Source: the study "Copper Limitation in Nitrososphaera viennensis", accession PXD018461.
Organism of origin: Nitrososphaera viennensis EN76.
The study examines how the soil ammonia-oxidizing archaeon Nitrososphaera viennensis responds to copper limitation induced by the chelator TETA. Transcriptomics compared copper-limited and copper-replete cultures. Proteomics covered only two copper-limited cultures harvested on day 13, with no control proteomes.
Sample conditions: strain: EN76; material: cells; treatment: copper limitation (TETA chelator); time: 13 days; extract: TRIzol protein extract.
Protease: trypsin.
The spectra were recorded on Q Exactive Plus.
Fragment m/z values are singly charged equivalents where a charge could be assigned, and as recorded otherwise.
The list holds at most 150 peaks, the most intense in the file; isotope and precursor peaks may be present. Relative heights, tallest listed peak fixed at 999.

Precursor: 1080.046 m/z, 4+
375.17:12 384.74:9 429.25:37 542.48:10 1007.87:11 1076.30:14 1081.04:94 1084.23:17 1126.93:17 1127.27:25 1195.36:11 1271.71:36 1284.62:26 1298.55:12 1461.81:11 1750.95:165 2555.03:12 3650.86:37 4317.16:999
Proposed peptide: SGVMYEC(cam)IKNDVPFVLAGSIRDDGPIPDVVTDVVEAQRR
How sure: about even, 60%
Could also be: something unlisted (about even, 40%)
Observed mass: 4316.155 Da
Ion assignments: b4 (375.17), y7++ (429.25), y11 (1271.71), y16 (1750.95), y33 (3650.86), precursor (4317.16)